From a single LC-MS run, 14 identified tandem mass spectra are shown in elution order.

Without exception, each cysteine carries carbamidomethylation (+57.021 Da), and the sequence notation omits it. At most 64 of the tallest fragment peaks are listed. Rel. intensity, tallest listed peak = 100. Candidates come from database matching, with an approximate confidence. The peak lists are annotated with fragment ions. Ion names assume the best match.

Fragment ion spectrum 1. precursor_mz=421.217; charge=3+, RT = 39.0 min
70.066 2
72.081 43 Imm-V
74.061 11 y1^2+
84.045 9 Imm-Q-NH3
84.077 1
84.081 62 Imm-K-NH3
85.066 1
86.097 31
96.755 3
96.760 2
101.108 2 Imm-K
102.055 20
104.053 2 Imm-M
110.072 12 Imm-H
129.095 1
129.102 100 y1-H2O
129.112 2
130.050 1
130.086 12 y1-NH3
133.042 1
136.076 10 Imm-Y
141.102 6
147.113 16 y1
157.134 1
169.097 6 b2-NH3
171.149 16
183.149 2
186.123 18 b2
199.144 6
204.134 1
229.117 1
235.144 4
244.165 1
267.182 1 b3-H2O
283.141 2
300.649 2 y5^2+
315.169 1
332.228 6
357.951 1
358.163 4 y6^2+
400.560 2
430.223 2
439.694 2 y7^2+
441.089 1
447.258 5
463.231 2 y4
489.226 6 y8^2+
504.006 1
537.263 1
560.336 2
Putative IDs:
- GKVVYDHGQMK (0.99)
Theoretical neutral mass: 1260.6285 Da
Neutral mass: 1260.629 Da
Order not shown by the fragments: G1-K2, G8-M10

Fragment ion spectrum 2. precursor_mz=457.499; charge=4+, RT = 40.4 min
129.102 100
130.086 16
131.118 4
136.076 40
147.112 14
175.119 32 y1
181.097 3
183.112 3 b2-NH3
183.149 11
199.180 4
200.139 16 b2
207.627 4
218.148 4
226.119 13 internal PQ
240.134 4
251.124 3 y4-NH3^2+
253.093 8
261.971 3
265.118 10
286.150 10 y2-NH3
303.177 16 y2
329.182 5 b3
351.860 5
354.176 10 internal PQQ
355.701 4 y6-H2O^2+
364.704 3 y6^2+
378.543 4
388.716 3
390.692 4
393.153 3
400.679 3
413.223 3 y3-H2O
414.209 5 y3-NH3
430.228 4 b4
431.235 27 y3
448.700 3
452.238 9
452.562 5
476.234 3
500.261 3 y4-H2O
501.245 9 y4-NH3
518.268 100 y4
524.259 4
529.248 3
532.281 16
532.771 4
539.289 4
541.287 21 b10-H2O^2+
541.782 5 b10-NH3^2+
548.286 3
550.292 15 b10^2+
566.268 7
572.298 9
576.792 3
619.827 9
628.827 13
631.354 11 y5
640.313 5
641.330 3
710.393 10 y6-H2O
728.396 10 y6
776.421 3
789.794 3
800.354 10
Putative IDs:
- AKETKPQQSTPLSQQR (0.99)
Theoretical neutral mass: 1825.9646 Da
Neutral mass: 1825.967 Da
Order not shown by the fragments: A1-K2, K5-T10

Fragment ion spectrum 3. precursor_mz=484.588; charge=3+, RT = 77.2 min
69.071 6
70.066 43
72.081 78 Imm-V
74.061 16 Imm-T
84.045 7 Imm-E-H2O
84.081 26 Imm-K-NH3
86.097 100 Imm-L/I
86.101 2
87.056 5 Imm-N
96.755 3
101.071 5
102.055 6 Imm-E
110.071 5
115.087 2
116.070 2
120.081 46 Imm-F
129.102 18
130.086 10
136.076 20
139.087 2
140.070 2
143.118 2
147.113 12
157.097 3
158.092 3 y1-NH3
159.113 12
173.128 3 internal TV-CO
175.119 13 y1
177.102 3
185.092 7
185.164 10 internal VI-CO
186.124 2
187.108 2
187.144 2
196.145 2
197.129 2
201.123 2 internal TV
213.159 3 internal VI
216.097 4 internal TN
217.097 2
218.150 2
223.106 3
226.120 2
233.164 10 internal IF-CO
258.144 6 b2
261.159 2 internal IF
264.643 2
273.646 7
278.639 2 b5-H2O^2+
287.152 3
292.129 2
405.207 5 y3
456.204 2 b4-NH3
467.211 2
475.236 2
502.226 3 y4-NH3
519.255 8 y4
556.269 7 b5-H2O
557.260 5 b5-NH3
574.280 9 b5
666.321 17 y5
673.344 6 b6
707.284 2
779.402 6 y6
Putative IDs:
- KETNTVIFNTER (0.99)
Theoretical neutral mass: 1450.7416 Da
Neutral mass: 1450.742 Da
Order not shown by the fragments: K1-E2, T3-T5, T10-E11

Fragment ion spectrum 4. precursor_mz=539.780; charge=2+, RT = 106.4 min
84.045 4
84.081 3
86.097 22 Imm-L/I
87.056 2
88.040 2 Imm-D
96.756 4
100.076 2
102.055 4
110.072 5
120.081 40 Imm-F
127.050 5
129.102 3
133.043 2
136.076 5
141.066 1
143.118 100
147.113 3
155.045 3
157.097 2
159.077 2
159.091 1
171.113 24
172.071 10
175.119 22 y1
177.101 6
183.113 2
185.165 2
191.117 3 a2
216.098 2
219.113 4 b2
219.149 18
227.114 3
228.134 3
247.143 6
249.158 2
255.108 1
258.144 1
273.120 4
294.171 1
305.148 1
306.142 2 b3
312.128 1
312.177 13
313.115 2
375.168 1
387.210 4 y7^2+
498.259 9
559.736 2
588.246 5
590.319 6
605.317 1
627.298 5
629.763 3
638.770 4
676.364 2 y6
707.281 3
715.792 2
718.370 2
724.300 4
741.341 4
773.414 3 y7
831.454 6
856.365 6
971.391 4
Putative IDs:
- FASPAIDTTR (0.98)
Theoretical neutral mass: 1077.5455 Da
Neutral mass: 1077.545 Da
Order not shown by the fragments: F1-A2, A5-T9
Likely also present: AVGNTGFDDNEWHR [z=3] - b2 171.113, b3 228.134, y2 312.177, y3 498.259, y4 627.298, y5 741.341, y6 856.365, y7 971.391

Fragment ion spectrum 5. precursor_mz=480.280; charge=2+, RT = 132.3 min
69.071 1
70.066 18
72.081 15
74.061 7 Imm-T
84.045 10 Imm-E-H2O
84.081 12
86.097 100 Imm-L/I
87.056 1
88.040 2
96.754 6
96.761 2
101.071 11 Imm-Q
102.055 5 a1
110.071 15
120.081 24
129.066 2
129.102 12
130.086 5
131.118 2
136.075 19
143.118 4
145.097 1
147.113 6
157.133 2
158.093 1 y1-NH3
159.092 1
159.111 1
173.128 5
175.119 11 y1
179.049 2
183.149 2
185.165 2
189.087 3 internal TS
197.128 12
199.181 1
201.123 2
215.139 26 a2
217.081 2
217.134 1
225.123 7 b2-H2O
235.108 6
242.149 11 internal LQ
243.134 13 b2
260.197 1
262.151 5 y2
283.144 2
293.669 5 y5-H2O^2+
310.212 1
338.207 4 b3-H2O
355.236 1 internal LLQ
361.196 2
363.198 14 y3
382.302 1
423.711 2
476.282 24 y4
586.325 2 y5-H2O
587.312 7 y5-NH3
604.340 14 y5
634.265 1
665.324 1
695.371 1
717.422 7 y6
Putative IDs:
- ELLQITSR (0.99)
Theoretical neutral mass: 958.5447 Da
Neutral mass: 958.545 Da
Order not shown by the fragments: E1-L2

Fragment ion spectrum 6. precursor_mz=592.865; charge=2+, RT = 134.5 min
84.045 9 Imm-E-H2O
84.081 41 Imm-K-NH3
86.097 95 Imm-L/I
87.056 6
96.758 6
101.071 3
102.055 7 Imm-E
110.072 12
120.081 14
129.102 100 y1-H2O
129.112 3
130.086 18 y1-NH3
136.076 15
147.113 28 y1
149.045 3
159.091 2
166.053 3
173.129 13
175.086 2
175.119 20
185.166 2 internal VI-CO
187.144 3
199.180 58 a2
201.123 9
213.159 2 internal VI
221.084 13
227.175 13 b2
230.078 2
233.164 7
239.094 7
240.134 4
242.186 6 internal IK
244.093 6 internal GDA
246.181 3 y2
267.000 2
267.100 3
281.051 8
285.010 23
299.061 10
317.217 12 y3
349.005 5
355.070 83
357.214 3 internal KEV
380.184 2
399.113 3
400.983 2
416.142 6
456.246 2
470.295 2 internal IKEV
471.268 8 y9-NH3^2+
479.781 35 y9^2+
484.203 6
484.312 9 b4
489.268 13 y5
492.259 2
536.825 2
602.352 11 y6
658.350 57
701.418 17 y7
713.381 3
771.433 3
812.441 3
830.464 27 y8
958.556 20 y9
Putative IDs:
- LIKEVIGDAVK (0.99)
Theoretical neutral mass: 1183.7176 Da
Neutral mass: 1183.715 Da
Order not shown by the fragments: G7-D8

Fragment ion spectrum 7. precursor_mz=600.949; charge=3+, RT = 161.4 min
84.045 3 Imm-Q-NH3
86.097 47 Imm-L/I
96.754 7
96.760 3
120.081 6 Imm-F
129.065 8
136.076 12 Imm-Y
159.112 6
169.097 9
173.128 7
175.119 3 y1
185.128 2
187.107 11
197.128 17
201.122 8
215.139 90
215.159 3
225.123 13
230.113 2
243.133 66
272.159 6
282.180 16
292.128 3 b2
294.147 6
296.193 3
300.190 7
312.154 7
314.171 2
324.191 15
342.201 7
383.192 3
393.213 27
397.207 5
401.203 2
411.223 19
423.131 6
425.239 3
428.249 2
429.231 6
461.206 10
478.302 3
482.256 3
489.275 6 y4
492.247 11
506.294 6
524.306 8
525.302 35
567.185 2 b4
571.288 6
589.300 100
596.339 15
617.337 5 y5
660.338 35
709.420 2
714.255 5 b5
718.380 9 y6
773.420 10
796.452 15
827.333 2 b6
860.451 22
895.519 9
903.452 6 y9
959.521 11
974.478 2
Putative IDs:
- YQCDFIAGGATQNSIR (0.90)
Theoretical neutral mass: 1799.8261 Da
Neutral mass: 1799.825 Da
Order not shown by the fragments: Y1-Q2, C3-D4, G8-A10, N13-I15
Likely also present: EIVSLAPPTM(+15.99)K [z=2] - b2 243.133, y2 294.147, b3 342.201, b4 429.231, y4 492.247, y5 589.300, y6 660.338, y7 773.420, y8 860.451, y9 959.521

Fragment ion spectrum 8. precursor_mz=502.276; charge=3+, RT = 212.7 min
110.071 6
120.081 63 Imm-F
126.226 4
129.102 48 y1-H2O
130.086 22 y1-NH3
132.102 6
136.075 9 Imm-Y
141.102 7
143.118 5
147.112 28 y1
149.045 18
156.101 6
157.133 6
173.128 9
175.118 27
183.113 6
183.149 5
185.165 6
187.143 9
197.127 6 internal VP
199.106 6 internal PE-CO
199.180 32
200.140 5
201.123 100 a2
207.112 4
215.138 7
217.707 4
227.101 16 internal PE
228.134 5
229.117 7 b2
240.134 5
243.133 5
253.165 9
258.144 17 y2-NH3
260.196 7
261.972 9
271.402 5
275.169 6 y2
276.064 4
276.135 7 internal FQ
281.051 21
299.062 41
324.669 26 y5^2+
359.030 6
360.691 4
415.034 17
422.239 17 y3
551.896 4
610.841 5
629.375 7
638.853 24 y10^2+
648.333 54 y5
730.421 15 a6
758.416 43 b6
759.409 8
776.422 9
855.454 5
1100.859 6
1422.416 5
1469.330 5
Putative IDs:
- DILRPYVPEFQK (0.99)
Theoretical neutral mass: 1503.8086 Da
Neutral mass: 1503.806 Da
Order not shown by the fragments: D1-I2, L3-Y6, P8-E9

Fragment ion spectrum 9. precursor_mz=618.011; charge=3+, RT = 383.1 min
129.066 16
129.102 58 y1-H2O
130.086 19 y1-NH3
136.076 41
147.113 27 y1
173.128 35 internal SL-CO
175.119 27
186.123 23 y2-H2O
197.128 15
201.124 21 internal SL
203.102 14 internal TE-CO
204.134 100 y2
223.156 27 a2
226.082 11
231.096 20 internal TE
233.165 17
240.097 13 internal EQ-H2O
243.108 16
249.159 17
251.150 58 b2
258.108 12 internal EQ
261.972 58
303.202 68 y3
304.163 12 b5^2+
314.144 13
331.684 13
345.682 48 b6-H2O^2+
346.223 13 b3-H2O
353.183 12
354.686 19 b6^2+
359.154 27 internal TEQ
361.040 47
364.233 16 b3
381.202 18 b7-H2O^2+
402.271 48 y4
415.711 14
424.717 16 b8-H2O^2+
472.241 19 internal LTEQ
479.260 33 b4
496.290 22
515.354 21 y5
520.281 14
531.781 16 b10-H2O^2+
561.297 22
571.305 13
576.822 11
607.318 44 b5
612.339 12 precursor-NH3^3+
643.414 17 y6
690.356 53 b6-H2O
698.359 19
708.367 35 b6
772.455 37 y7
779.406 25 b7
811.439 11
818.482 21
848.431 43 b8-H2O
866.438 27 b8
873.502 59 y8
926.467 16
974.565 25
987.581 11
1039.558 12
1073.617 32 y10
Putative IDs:
- HLLDQTASLTEQIVVGK (0.99)
Theoretical neutral mass: 1851.0102 Da
Neutral mass: 1851.011 Da
Order not shown by the fragments: H1-L2

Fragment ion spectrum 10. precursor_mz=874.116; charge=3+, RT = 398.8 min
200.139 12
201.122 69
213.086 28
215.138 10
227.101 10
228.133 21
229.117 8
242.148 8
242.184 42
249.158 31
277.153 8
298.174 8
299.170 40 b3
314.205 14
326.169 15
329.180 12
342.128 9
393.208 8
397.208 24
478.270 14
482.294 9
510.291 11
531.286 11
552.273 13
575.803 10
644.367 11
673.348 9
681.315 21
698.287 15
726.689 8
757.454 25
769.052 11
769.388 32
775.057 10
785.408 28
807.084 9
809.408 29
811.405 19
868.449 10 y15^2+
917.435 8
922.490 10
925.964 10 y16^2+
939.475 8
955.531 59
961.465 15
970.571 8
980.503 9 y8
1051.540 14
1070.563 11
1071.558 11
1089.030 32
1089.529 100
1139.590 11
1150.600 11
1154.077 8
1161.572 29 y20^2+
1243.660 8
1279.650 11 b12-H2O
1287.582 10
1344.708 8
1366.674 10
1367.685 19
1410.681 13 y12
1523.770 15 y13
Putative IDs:
- AVQPTSWDLVISVEDKEYNVTAR (0.90)
Theoretical neutral mass: 2619.3180 Da
Neutral mass: 2619.326 Da
Order not shown by the fragments: A1-Q3, P4-W7, L9-V10, S12-D15, K16-R23

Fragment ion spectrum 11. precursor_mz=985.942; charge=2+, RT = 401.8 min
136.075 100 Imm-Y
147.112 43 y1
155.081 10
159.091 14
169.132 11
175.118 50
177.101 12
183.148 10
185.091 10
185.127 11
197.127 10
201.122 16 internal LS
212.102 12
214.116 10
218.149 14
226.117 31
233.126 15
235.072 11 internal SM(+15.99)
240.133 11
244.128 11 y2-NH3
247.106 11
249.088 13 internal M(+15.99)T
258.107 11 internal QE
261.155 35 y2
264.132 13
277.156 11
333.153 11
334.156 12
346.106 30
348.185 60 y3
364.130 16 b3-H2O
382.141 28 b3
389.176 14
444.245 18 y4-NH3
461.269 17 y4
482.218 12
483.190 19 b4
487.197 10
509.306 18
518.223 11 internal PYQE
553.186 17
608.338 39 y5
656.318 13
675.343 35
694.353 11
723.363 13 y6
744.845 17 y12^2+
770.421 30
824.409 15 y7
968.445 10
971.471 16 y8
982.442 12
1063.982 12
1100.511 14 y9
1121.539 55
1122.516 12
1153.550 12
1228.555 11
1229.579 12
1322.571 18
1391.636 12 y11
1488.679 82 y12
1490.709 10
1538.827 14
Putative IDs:
- FSM(+15.99)TPYQEFTDFLSNK (0.99)
Theoretical neutral mass: 1969.8768 Da
Neutral mass: 1969.869 Da
Order not shown by the fragments: F1-M3, Y6-Q7

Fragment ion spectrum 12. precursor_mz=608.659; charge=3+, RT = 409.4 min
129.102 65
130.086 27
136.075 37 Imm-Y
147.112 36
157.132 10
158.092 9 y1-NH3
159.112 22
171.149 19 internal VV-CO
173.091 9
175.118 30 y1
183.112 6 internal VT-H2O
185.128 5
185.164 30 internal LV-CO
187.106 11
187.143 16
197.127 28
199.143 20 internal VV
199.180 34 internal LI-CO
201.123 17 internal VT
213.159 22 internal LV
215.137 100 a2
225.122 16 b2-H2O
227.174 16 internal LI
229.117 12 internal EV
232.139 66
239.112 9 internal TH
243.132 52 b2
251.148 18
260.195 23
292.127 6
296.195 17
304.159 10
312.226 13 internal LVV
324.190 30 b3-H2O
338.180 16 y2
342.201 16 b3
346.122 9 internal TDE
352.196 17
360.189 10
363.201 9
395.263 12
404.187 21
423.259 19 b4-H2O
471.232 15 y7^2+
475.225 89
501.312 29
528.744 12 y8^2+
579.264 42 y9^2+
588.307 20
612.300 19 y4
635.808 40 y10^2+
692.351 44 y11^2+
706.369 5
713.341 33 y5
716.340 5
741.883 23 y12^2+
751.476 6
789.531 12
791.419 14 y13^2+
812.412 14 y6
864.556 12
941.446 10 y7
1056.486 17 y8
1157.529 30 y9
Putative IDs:
- ELVVLITDEVTHHYR (0.99)
Theoretical neutral mass: 1822.9577 Da
Neutral mass: 1822.955 Da
Order not shown by the fragments: E1-L2

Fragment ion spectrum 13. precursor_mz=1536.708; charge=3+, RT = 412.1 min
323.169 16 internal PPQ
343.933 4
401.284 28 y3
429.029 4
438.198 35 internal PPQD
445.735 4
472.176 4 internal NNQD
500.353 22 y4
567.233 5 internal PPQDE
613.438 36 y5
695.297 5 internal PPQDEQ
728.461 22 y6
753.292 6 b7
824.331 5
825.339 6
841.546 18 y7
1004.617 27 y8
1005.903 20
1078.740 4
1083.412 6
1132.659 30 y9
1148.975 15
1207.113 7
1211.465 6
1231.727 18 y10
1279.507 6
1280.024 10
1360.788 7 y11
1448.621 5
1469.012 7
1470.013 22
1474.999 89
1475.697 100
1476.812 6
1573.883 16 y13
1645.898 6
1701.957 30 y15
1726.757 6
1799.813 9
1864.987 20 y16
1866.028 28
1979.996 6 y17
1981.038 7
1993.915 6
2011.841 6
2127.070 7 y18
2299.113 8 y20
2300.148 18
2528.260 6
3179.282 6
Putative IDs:
- GEPPQDEQEEEEKEANNQDIGDFDYGAVNEVQYLDIVLLR (0.90)
Theoretical neutral mass: 4607.1100 Da
Neutral mass: 4607.102 Da
Order not shown by the fragments: G1-E7, Q8-I20, G21-D22, G26-A27, V28-N29, L38-R40

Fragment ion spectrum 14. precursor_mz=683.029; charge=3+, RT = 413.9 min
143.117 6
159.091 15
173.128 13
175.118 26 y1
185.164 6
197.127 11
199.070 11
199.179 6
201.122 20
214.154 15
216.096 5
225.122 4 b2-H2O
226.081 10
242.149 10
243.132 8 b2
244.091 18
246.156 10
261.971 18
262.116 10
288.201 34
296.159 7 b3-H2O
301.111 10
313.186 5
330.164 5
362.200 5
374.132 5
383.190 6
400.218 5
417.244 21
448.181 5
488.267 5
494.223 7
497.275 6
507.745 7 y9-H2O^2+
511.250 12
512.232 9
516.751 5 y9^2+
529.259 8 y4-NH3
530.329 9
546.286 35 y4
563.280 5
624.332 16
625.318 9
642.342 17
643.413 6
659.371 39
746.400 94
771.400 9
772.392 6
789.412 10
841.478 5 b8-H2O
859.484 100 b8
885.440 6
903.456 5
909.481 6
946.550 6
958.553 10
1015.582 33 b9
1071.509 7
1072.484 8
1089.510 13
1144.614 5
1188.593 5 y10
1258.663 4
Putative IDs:
- LEAFVSIVRSNVDAIEER (0.90)
Theoretical neutral mass: 2046.0746 Da
Neutral mass: 2046.065 Da
Order not shown by the fragments: L1-E2, A3-V8, S10-A14, I15-E17

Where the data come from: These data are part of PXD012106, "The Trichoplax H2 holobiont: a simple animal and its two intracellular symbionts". Organism of origin: Trichoplax sp. H2. Sample details: material: whole animals. The peptides come from proteins digested with trypsin. Spectra from Q Exactive, fragmentation method HCD.